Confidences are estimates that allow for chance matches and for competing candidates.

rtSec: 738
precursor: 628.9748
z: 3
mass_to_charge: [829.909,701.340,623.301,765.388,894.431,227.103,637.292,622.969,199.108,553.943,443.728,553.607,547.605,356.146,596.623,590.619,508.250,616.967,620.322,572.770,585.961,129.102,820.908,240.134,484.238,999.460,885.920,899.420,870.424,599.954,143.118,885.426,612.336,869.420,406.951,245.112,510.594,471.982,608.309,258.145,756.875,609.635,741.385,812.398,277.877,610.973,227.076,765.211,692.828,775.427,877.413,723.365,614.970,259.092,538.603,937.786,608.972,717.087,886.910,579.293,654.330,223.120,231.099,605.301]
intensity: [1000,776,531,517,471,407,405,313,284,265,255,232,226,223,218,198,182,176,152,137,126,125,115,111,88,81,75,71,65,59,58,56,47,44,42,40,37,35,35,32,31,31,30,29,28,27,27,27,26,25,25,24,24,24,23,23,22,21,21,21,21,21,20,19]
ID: PEEKKEEEGSANRRPE (confident, 99%)
Modifications: none | Molecular formula: C76H125N25O31 | Monoisotopic mass: 1883.8973 Da | Error: +2.8 ppm | Bonds covered: 9 of 15 | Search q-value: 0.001 | Observed mass: 1883.903 Da | Order not fixed by the main ion series: G9-R14, P15-E16
Fragment assignments: 199.108 (a2), 227.103 (b2), 231.099 (int(EE-CO)), 240.134 (int(EK-H2O)), 245.112 (y2), 258.145 (int(EK)), 259.092 (int(EE)), 356.146 (b3), 443.728 (y8^2), 484.238 (b4), 508.250 (y9^2), 510.594 (y13^3), 553.607 (y14^3), 553.943 (y14^3 M+1), 572.770 (y10^2), 596.623 (y15^3), 612.336 (b5), 622.969 (precursor-H2O^3), 623.301 (precursor-NH3^3), 637.292 (y11^2), 654.330 (y5-NH3), 692.828 (y12-NH3^2), 701.340 (y12^2), 723.365 (b6-H2O), 741.385 (b6), 756.875 (y13-NH3^2), 765.388 (y13^2), 812.398 (y7-NH3), 820.908 (b14^2), 829.909 (y14^2), 870.424 (b7), 885.426 (y15-H2O^2), 885.920 (y15-NH3^2), 894.431 (y15^2), 999.460 (b8)

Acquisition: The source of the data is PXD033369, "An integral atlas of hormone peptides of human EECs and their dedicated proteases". Sample source (organism): Homo sapiens. Sample details: genotype: CPE knockout. The peptides were not produced by a protease digestion step. Measurements were performed with Orbitrap Exploris 480 as the instrument.